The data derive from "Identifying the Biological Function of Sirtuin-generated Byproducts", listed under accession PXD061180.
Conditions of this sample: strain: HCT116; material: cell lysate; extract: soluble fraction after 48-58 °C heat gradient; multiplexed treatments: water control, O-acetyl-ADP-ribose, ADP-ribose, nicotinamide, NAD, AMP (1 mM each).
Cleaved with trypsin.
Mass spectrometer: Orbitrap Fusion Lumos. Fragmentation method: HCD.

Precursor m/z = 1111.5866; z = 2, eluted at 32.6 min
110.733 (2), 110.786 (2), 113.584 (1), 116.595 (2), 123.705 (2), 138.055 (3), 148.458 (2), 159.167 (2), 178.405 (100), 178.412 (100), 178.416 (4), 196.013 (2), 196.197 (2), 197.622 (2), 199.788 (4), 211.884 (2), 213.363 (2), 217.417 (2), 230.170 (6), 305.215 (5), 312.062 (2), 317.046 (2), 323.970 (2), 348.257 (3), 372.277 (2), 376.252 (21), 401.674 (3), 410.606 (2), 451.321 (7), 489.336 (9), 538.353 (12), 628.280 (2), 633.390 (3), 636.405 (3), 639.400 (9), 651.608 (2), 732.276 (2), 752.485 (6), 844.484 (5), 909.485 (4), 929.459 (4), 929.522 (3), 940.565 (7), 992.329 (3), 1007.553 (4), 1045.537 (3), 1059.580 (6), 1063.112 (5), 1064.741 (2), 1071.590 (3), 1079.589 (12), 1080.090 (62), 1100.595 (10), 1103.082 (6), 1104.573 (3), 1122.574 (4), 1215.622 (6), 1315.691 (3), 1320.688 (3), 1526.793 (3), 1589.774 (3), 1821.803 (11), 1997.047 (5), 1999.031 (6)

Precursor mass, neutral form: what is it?
Using (m/z − 1.00728) × 2, the mass is 2221.159 Da.

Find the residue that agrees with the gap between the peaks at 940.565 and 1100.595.
The residue mass of cysteine (C) with carbamidomethylation is 160.031, which matches the gap of 160.030.

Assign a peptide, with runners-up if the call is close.
(+304.21)-ALGSGM(+15.99)AVDC(+57.02)STLTSK(+304.21), 99%

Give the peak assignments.
  451.321 y1
  538.353 y2
  639.400 y3
  752.485 y4
  940.565 y6
  1100.595 y7
  1215.622 y8
  1589.774 y12
  376.252 b1
  489.336 b2
  633.390 b4
  1007.553 b8
  1122.574 b9
  844.484 b7-CH4SO
  1104.573 b9-H2O
  348.257 a1
  1079.589 precursor-CH4SO 2+
  1103.082 precursor-NH3 2+
  305.215 intact tag

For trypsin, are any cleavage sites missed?
No missed cleavages.

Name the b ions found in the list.
b1, b2, b4, b8 and b9.

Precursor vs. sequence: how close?
That is an error of +0.3 ppm, since the calculated m/z is 1111.5863.

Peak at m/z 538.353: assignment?
The peak at m/z 538.353 is the ion y2, which here means the last 2 residues (SK), charge 1+.